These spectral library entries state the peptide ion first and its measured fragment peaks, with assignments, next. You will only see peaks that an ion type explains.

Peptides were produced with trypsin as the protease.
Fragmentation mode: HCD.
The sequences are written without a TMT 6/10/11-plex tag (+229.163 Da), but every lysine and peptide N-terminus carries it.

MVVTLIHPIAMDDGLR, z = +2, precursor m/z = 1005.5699
- 1451.781;6% [y13]
- 1350.727;6% [y12]
- 1237.650;11% [y11]
- 1124.564;25% [y10]
- 1107.547;5% [y10-H2O isotope]
- 1106.550;4% [y10-H2O]
- 1023.635;9% [b7]
- 987.502;34% [y9]
- 970.478;4% [y9-NH3]
- 890.451;3% [y8]
- 886.572;32% [b6]
- 858.575;4% [a6]
- 777.359;6% [y7]
- 773.485;46% [b5]
- 755.477;19% [b5-H2O]
- 745.490;9% [a5]
- 706.323;3% [y6]
- 660.401;58% [b4]
- 642.390;19% [b4-H2O]
- 632.405;3% [a4]
- 559.353;43% [b3]
- 531.359;7% [a3]
- 528.256;5% [internal-PIAMD]
- 465.287;3% [internal-TLIH]
- 443.230;4% [y4-NH3]
- 432.288;19% [a2]
- 419.245;3% [internal-HPIA]
- 364.237;3% [internal-LIH]
- 361.214;78% [b1]
- 348.207;4% [internal-IHP]
- 345.227;100% [y3]
- 333.218;34% [a1]
- 328.201;4% [y3-NH3]
- 300.193;3% [internal-VVT]
- 282.183;15% [internal-PIA]
- 235.120;9% [internal-HP]
- 230.172;70% [cleaved tag]
- 211.146;8% [internal-PI]
- 183.151;10% [internal-PI-CO]
- 175.121;33% [y1]
- 158.094;10% [y1-NH3]
- 112.089;3% [Imm-R-NH3]
- 110.072;32% [Imm-H]
Chance of being right: 99%

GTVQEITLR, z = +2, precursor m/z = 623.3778
- 958.549;19% [b7]
- 940.536;9% [b7-H2O]
- 857.502;19% [b6]
- 759.436;6% [y6]
- 744.415;87% [b5]
- 716.419;24% [a5]
- 631.382;8% [y5]
- 615.371;56% [b4]
- 614.372;17% [precursor-H2O(2+)]
- 587.375;9% [a4]
- 502.340;28% [y4]
- 487.312;45% [b3]
- 459.316;13% [a3]
- 388.243;39% [b2]
- 372.227;11% [y3-NH3]
- 360.247;13% [a2]
- 288.204;11% [y2]
- 287.193;16% [b1]
- 271.178;19% [y2-NH3]
- 230.172;99% [cleaved tag]
- 175.120;100% [y1]
- 158.094;21% [y1-NH3]
- 112.088;10% [Imm-R-NH3]
- 102.056;13% [Imm-E]
- 101.072;12% [Imm-Q]
Chance of being right: 99%

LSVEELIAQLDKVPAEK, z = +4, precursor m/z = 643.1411
- 1084.641;8% [b8]
- 1013.605;14% [b7]
- 949.072;23% [b13(2+)]
- 900.522;63% [b6]
- 899.540;14% [b12(2+)]
- 835.510;9% [y11(2+)]
- 787.437;55% [b5]
- 778.971;39% [y10(2+)]
- 772.473;4% [y5]
- 743.453;33% [y9(2+)]
- 734.935;4% [y9-NH3(2+)]
- 714.433;4% [internal-QLDK]
- 685.446;8% [internal-LDKV]
- 679.425;25% [y8(2+)]
- 673.406;100% [y4]
- 658.398;10% [b4]
- 622.883;41% [y7(2+)]
- 586.375;11% [internal-LDK]
- 576.354;8% [y3]
- 572.360;11% [internal-DKV]
- 565.369;13% [y6(2+)]
- 505.315;10% [y2]
- 473.291;10% [internal-DK]
- 376.276;8% [y1]
- 337.206;42% [y4(2+)]
- 230.170;17% [cleaved tag]
- 200.102;6% [internal-AQ]
- 102.055;3% [Imm-E]
Chance of being right: 90%